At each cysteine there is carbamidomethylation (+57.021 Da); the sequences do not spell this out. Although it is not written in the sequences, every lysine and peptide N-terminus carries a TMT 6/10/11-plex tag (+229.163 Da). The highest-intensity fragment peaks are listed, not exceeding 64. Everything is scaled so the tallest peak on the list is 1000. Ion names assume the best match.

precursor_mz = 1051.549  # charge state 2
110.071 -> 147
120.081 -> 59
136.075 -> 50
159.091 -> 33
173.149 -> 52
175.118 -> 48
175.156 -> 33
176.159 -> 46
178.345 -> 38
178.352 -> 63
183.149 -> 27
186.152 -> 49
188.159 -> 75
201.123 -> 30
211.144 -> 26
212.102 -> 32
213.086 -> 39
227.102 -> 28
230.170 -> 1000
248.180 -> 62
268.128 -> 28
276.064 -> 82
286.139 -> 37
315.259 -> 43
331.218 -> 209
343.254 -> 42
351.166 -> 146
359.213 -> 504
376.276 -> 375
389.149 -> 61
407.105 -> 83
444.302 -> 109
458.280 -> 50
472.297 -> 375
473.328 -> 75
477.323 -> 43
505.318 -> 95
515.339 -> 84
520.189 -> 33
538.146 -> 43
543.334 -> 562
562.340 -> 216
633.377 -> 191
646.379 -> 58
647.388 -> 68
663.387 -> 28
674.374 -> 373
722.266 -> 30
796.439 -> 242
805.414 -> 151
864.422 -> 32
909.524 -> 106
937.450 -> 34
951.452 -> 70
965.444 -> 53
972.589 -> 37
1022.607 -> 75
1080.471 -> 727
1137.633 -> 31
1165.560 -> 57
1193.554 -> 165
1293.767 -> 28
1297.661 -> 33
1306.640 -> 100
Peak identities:
cleaved tag 230.170
b7 1080.471
b3 543.334
b1 359.213
y1 376.276
b2 472.297
b4 674.374
y5 796.439
y3 562.340
a1 331.218
y4 633.377
b8 1193.554
b5 805.414
a2 444.302
y6 909.524
b9 1306.640
y2 505.318
a3 515.339
MCD internal 407.105
CD internal 276.064
y7 1022.607
CDI internal 389.149
a4 646.379
a8 1165.560
b6 965.444
imm(Y) 136.075
MMCD internal 538.146
a6 937.450
y9 1297.661
MCDI internal 520.189
y8 1137.633
Putative peptide: ELAMMCDIIYAGEK (0.90)
PTMs: only the fixed ones
Theoretical neutral mass: 2101.0664 Da
Matched intensity: 79%
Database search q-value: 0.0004
Termini: one end was not made by the enzyme
Residues the ladder does not order: none

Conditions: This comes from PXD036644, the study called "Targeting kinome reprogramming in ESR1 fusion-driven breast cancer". The study covers Homo sapiens and Mus musculus. Sample conditions: material: patient-derived xenograft tumor; clinical group: ER-positive breast cancer; fraction: 05. The protease here was trypsin. Spectra were recorded on LTQ Orbitrap using HCD fragmentation.